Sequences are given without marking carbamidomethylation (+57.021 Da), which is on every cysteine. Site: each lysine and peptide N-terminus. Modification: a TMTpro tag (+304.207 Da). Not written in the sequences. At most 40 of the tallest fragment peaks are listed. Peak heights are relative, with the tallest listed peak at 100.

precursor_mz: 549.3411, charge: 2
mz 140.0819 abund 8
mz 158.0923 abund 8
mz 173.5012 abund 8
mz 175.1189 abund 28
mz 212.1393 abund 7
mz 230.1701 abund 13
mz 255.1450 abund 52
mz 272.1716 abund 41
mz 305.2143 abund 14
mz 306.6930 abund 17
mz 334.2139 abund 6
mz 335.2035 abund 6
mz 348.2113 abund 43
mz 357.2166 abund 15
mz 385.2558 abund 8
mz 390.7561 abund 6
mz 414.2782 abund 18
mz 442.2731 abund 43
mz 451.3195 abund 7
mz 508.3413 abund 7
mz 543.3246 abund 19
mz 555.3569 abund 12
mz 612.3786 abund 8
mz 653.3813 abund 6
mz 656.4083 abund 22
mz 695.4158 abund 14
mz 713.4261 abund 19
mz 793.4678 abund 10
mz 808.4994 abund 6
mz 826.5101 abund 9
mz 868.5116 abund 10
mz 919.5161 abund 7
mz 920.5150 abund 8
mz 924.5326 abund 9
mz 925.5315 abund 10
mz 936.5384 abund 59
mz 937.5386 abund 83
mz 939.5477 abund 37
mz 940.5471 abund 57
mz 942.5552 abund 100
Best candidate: HLGTIPR
Posterior probability: 0.99
Mass error: -0.1 ppm
Explained intensity: 44%
Bonds covered: 6 of 6
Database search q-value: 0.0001
From protein: Glial fibrillary acidic protein (Gfap, P47819)
Protein positions: 28-34
Observed mass: 1096.668 Da
Fragment ions: 158.0923 (y1-NH3), 175.1189 (y1), 255.1450 (y2-NH3), 272.1716 (y2), 305.2143 (tag ion), 348.2113 (b4-H2O++), 357.2166 (b4++), 385.2558 (y3), 414.2782 (a1), 442.2731 (b1), 543.3246 (y5), 555.3569 (b2), 612.3786 (b3), 656.4083 (y6), 695.4158 (b4-H2O), 713.4261 (b4), 808.4994 (b5-H2O), 826.5101 (b5)

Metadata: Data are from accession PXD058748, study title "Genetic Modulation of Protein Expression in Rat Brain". Sample source (organism): Rattus norvegicus. Conditions of this sample: material: whole brain. Enzyme used for proteolysis: trypsin. Fragmentation: HCD; instrument: Orbitrap Fusion.